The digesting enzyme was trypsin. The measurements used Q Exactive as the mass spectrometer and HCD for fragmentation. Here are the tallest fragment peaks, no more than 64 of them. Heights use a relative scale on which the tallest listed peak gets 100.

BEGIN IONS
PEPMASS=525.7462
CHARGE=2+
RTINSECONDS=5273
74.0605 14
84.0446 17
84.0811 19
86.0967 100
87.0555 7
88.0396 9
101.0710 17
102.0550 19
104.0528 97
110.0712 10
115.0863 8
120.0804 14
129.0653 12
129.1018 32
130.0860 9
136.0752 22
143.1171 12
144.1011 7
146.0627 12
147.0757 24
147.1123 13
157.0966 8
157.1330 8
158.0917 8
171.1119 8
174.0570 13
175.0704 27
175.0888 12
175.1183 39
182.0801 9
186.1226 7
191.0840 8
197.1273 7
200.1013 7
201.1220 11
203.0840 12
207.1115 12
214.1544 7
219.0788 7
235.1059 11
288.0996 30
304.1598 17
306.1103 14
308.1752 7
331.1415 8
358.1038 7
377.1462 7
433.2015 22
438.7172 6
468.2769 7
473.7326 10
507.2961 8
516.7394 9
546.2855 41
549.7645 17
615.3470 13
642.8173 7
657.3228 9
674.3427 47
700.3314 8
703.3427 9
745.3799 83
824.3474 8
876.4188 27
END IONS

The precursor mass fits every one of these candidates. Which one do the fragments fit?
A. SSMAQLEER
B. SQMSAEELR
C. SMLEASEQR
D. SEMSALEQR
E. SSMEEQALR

The peptide is SSMAQLEER (A). Matched b and y fragment ions: 11 for A, 2 for B, 2 for C, 1 for D and 6 for E.

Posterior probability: 99%
What each peak is: 84.0446 is Imm-E-H2O, 86.0967 is Imm-L/I, 101.0710 is Imm-Q, 102.0550 is Imm-E, 104.0528 is Imm-M, 147.0757 is a_2, 158.0917 is y_1-NH3, 175.0704 is b_2, 175.0888 is int. MA-CO, 175.1183 is y_1, 191.0840 is int. SM-CO, 200.1013 is int. AQ, 203.0840 is int. MA, 219.0788 is int. SM, 288.0996 is b_3-H2O, 304.1598 is y_2, 306.1103 is b_3, 331.1415 is int. MAQ, 377.1462 is b_4, 433.2015 is y_3, 438.7172 is y_7²⁺, 516.7394 is precursor-H2O²⁺, 546.2855 is y_4, 657.3228 is y_5-NH3, 674.3427 is y_5, 745.3799 is y_6, 876.4188 is y_7